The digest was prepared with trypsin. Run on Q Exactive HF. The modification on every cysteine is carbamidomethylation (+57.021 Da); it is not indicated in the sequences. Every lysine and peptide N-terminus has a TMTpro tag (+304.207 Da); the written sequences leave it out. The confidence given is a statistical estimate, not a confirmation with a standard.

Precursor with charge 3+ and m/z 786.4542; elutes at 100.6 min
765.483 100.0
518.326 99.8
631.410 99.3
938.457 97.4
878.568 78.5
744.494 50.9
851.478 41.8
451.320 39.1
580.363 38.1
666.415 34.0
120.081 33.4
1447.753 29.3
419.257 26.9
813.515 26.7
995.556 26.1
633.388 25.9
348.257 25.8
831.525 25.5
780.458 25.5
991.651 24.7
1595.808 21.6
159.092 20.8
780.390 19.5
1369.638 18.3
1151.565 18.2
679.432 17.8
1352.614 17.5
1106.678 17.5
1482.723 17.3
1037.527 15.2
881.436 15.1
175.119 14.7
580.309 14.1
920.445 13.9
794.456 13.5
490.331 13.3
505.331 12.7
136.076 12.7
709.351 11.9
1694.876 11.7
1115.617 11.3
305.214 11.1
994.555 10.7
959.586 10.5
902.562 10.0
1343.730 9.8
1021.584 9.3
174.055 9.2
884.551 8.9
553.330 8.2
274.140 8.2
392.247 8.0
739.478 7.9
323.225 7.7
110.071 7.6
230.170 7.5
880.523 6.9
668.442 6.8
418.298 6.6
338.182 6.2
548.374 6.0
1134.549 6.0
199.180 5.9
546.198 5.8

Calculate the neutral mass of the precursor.
The neutral mass is 2356.341 Da, from (m/z − 1.00728) × 3.

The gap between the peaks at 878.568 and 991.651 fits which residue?
A residue mass of 113.084, that of leucine or isoleucine (L/I), matches the observed gap of 113.083.

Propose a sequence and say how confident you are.
FTLVLLDTEGLGDVEK
Posterior probability: 0.99
Other possibilities: -

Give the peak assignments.
120.081 F immonium, 305.214 tag ion, 451.320 y1, 553.330 b2, 580.363 y2, 666.415 b3, 679.432 y3, 765.483 b4, 794.456 y4, 851.478 y5, 878.568 b5, 991.651 b6, 1021.584 y7, 1106.678 b7